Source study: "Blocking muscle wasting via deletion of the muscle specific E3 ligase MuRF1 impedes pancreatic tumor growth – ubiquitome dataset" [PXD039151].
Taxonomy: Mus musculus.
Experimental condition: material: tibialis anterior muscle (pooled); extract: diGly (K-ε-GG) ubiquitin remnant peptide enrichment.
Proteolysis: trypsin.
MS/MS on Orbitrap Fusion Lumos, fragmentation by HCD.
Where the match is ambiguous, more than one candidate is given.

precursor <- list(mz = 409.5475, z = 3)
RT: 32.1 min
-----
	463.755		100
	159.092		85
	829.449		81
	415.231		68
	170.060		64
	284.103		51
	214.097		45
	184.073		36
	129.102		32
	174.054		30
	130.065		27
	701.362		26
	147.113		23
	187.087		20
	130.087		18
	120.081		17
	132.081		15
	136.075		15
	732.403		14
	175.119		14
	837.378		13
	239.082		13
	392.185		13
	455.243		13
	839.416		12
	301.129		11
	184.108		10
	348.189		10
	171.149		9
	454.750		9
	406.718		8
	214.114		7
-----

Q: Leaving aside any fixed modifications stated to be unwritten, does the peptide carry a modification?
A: No reportable modification.

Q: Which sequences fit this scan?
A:
1. WNPPLRDGGSK [99%]

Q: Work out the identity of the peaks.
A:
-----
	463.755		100 y9++
	159.092		85 imm(W)
	829.449		81 y8+
	415.231		68 y8++
	170.060		64 ?
	284.103		51 b2-NH3+
	214.097		45 ?
	184.073		36 ?
	129.102		32 y1-H2O+
	174.054		30 ?
	130.065		27 ?
	701.362		26 ?
	147.113		23 y1+
	187.087		20 ?
	130.087		18 y1-NH3+
	120.081		17 ?
	132.081		15 ?
	136.075		15 ?
	732.403		14 y7+
	175.119		14 ?
	837.378		13 ?
	239.082		13 ?
	392.185		13 ?
	455.243		13 y9-NH3++
	839.416		12 ?
	301.129		11 b2+
	184.108		10 ?
	348.189		10 y4+
	171.149		9 ?
	454.750		9 y9-H2O++
	406.718		8 y8-NH3++
	214.114		7 ?
-----

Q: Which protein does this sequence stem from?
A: Titin (Ttn, A2ASS6), residues 29664 to 29674.

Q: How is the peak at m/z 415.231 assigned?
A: The peak at m/z 415.231 comes from y8++, that is, the last 8 residues (PLRDGGSK), charge 2+.

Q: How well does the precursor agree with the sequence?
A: The computed m/z is 409.5474; the error is therefore +0.2 ppm.

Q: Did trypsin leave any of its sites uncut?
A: 1, C-terminal to R6.